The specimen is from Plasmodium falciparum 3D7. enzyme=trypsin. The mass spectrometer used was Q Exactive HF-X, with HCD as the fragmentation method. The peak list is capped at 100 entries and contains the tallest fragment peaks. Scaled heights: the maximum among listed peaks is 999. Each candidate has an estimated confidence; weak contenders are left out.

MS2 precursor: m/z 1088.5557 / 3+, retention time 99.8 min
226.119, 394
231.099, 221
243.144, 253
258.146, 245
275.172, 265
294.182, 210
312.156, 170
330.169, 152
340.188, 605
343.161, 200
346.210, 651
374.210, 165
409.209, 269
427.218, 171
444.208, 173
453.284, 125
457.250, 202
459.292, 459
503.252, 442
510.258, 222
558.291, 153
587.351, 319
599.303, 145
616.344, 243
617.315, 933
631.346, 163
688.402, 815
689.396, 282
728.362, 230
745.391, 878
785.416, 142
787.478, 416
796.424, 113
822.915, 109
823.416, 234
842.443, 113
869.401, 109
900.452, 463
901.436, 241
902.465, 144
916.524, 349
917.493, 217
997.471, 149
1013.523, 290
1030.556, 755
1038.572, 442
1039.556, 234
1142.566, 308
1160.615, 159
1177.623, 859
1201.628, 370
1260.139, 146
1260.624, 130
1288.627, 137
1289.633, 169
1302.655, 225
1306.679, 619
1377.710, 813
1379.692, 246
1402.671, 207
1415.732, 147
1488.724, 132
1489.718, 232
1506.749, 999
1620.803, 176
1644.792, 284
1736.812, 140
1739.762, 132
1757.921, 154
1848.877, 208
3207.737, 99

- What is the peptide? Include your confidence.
  NKPLYEPPVYTLNDIEAEFNEVTQLAQK [near certain]

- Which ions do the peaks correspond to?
  b2-NH3 (226.119) | b2 (243.144) | y2-NH3 (258.146) | y2 (275.172) | y5^2 (294.182) | int. EVT-H2O (312.156) | int. EVT (330.169) | int. LND (343.161) | y3 (346.210) | int. PLY (374.210) | int. TLND (444.208) | b4 (453.284) | y4 (459.292) | int. PLYE (503.252) | int. PPVYT (558.291) | y5 (587.351) | b5 (616.344) | y6 (688.402) | b6-NH3 (728.362) | b6 (745.391) | y7 (787.478) | b14^2 (822.915) | b7 (842.443) | y8 (916.524) | y9-NH3 (1013.523) | y9 (1030.556) | b9 (1038.572) | y10-NH3 (1160.615) | y10 (1177.623) | b10 (1201.628) | y22^2 (1260.139) | b22^2 (1288.627) | y11-NH3 (1289.633) | b11 (1302.655) | y11 (1306.679) | y12 (1377.710) | b12 (1415.732) | y13-H2O (1488.724) | y13-NH3 (1489.718) | y13 (1506.749) | b15 (1757.921) | y16 (1848.877)